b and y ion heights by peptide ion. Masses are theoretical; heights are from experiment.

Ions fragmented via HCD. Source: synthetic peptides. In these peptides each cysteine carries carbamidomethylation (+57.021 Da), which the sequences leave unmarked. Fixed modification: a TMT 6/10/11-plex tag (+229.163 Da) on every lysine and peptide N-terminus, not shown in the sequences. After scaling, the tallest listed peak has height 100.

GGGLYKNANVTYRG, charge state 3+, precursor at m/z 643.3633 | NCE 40
232.140,10 [y2]  287.192,15 [b1]  395.204,15 [y3]  401.235,27 [b3]  496.251,17 [y4]
514.319,35 [b4]  517.824,36 [b6 2+]  574.845,47 [b7 2+]  595.320,10 [y5]  610.364,25 [b8 2+]
667.385,100 [b9 2+]  677.382,19 [b5]  707.886,10 [y10 2+]  716.919,27 [b10 2+]  767.443,21 [b11 2+]
780.400,13 [y7]  821.449,12 [y13 2+]  848.975,11 [b12 2+]  894.443,25 [y8]

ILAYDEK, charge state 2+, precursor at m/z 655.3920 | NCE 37
343.254,100 [b1]  376.276,40 [y1]  456.338,66 [b2]  505.318,87 [y2]  527.375,52 [b3]
620.345,30 [y3]  690.439,16 [b4]  783.409,36 [y4]  805.466,51 [b5]  854.446,46 [y5]
934.508,12 [b6]  967.530,58 [y6]

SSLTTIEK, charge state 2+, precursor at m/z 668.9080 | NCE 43
317.202,66 [b1]  376.276,99 [y1]  404.234,100 [b2]  505.318,73 [y2]  517.318,70 [b3]
618.366,73 [b4]  719.414,84 [b5]  820.498,32 [y5]  832.498,24 [b6]  933.582,13 [y6]
961.540,24 [b7]  1020.614,13 [y7]

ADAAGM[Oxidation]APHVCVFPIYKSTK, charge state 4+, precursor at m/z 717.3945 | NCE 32
301.207,4 [b1]  376.276,12 [y1]  416.234,21 [b2]  461.310,8 [y4 2+]  477.323,4 [y2]
487.271,4 [b3]  534.261,71 [b9 2+]  542.842,12 [y5 2+]  564.355,12 [y3]  583.795,25 [b10 2+]
615.330,17 [b5]  646.374,17 [y12 3+]  647.910,100 [y7 2+]  663.810,29 [b11 2+]  678.725,58 [y13 3+]
702.404,92 [y14 3+]  721.445,71 [y8 2+]  762.365,12 [b6]  768.408,8 [b17 3+]  770.423,8 [y16 3+]
770.979,29 [y9 2+]  786.879,21 [b13 2+]  817.781,8 [y18 3+]  833.402,25 [b7]  835.405,4 [b14 2+]
850.994,92 [y10 2+]  900.528,46 [y11 2+]  969.058,8 [y12 2+]  1017.584,8 [y13 2+]  1294.813,4 [y7]

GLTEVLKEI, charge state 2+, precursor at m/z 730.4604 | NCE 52
287.192,83 [b1]  400.276,50 [b2]  501.323,48 [b3]  600.392,2 [b7 2+]  618.402,11 [y3]
630.366,100 [b4]  729.434,21 [b5]  731.486,5 [y4]  830.555,1 [y5]  842.518,5 [b6]

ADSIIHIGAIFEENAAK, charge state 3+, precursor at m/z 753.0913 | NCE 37
301.207,2 [b1]  376.276,26 [y1]  416.234,12 [b2]  433.750,53 [b6 2+]  447.313,22 [y2]
490.292,8 [b7 2+]  503.266,24 [b3]  518.350,11 [y3]  518.803,33 [b8 2+]  554.322,21 [b9 2+]
610.864,5 [b10 2+]  616.350,70 [b4]  632.393,13 [y4]  729.434,100 [b5]  748.919,2 [b12 2+]
761.435,12 [y5]  866.493,10 [b6]  890.478,10 [y6]  979.577,2 [b7]  1036.599,2 [b8]
1037.547,13 [y7]  1107.636,1 [b9]  1150.631,2 [y8]  1221.668,2 [y9]  1278.689,7 [y10]
1391.773,2 [y11]

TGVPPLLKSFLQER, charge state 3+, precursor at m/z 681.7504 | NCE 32
175.119,37 [y1]  304.162,2 [y2]  331.218,11 [b1]  388.239,10 [b2]  432.220,4 [y3]
487.308,60 [b3]  545.304,3 [y4]  568.835,6 [y7 2+]  584.361,1 [b4]  625.377,7 [y8 2+]
632.923,21 [b8 2+]  676.439,22 [b9 2+]  692.373,3 [y5]  730.445,7 [y10 2+]  749.974,16 [b10 2+]
778.972,100 [y11 2+]  794.497,6 [b6]  806.516,17 [b11 2+]  828.506,4 [y12 2+]  857.017,19 [y13 2+]
870.545,12 [b12 2+]  935.066,42 [b13 2+]  1136.662,4 [y7]  1249.747,2 [y8]  1459.883,2 [y10]
1556.936,4 [y11]

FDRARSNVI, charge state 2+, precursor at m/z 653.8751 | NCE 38
231.170,9 [y2]  377.239,12 [b1]  408.246,53 [y7 2+]  438.256,31 [b5 2+]  465.759,6 [y8 2+]
481.772,9 [b6 2+]  492.266,100 [b2]  538.794,50 [b7 2+]  588.328,81 [b8 2+]  648.367,6 [b3]
659.383,25 [y6]  815.485,50 [y7]  930.512,6 [y8]

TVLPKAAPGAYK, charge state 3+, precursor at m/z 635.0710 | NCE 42
331.218,52 [b1]  376.276,37 [y1]  382.729,3 [y5 2+]  430.286,73 [b2]  499.344,30 [b5 2+]
534.863,45 [b6 2+]  539.339,23 [y2]  543.370,74 [b3]  570.381,28 [b7 2+]  610.376,11 [y3]
647.418,6 [b9 2+]  667.398,21 [y4]  680.921,40 [y9 2+]  682.937,7 [b10 2+]  737.463,9 [y10 2+]
764.450,100 [y5]  786.997,3 [y11 2+]  835.488,21 [y6]  906.525,15 [y7]  997.681,4 [b5]
1068.718,3 [b6]  1139.755,2 [b7]  1360.835,6 [y9]

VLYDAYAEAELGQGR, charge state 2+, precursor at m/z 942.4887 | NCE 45
175.119,35 [y1]  232.140,12 [y2]  329.239,100 [b1]  360.199,6 [y3]  417.220,14 [y4]
442.323,66 [b2]  530.305,28 [y5]  605.386,11 [b3]  659.347,4 [y6]  720.413,62 [b4]
730.384,16 [y7]  791.450,40 [b5]  859.427,2 [y8]  930.464,4 [y9]  954.513,14 [b6]
1025.551,5 [b7]  1093.527,2 [y10]  1154.593,3 [b8]  1164.564,10 [y11]  1279.591,1 [y12]

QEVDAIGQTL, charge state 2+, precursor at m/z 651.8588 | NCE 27
132.102,5 [y1]  233.150,59 [y2]  358.229,1 [b1]  361.208,4 [y3]  418.230,5 [y4]
487.271,4 [b2]  531.314,4 [y5]  701.367,23 [b4]  772.404,90 [b5]  885.488,100 [b6]
942.509,34 [b7]  1070.568,42 [b8]

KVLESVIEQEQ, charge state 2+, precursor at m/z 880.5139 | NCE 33
147.076,29 [y1]  276.119,12 [y2]  404.178,9 [y3]  508.331,51 [b5 2+]  533.220,3 [y4]
557.865,100 [b6 2+]  587.428,17 [b1]  614.407,73 [b7 2+]  646.304,2 [y5]  678.929,87 [b8 2+]
686.497,11 [b2]  742.958,53 [b9 2+]  807.479,35 [b10 2+]  928.623,17 [b4]  1015.655,19 [b5]
1114.724,30 [b6]  1227.808,23 [b7]  1356.850,17 [b8]  1484.909,4 [b9]  1613.951,2 [b10]